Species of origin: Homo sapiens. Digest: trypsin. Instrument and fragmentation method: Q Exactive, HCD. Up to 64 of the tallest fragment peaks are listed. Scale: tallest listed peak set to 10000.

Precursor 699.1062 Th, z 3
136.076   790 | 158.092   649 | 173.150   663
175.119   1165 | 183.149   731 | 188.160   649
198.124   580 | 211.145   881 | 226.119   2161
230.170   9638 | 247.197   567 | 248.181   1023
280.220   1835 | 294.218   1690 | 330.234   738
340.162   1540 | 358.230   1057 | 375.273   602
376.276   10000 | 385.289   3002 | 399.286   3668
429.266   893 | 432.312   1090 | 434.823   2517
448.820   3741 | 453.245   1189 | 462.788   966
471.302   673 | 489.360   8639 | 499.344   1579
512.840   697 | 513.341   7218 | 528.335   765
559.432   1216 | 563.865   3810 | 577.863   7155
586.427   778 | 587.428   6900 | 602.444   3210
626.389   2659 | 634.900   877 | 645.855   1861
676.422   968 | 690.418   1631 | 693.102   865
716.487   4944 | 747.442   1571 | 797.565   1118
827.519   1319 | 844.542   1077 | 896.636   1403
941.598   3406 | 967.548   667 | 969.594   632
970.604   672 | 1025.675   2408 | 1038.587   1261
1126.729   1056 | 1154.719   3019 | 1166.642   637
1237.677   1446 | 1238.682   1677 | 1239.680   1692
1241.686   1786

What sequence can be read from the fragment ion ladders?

The neutral mass calculated from the precursor m/z 699.1062 and charge 3+ is 2094.297 Da.

From the C-terminus, the y series, with water plus one proton (19.018) as its origin:
y1 376.276: +357.258 = K(+229.16)
y2 489.360: +113.084 = L/I
y3 602.444: +113.084 = L/I
y4 716.487: +114.043 = N
y5 844.542: +128.055 = Q
y6 941.598: +97.056 = P
MH+ - last y ion: 1153.71 = residues left unassigned

The b ions, taken from the N-terminus, build up from a proton (1.007):
b1 587.428: +586.421 = K(+229.16) with the terminal +229.16
b3 797.565: +210.137 = a gap, perhaps L/I + P
b4 896.636: +99.071 = V
b5 1025.675: +129.039 = E
b6 1154.719: +129.044 = E

These singly charged ions give only part of the sequence: (tmt)-K(tmt){210.137}VEEPQNLLK(tmt). Mass does not tell L from I, so L stands for either.

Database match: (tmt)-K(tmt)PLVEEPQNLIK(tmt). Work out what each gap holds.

PL weighs 210.137, for the gap of 210.137.
Peptide mass: 2094.302 Da (calculated).

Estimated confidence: 0.99
Annotated peaks: 376.276 y1, 230.170 cleaved tag, 489.360 y2, 513.341 b5²⁺, 577.863 b6²⁺, 587.428 b1, 716.487 y4, 448.820 b4²⁺, 399.286 b3²⁺, 941.598 y6, 602.444 y3, 1154.719 b6, 626.389 b7²⁺, 1025.675 b5, 226.119 int(PQ), 294.218 b1²⁺, 690.418 b8²⁺, 747.442 b9²⁺, 340.162 int(PQN), 896.636 b4, 827.519 y5-NH3, 559.432 a1, 453.245 int(PQNL), 797.565 b3, 844.542 y5, 1126.729 a6, 462.788 y6-NH3²⁺, 211.145 int(PL), 693.102 p-H2O³⁺, 183.149 int(PL-CO), 471.302 y6²⁺, 198.124 int(PQ-CO)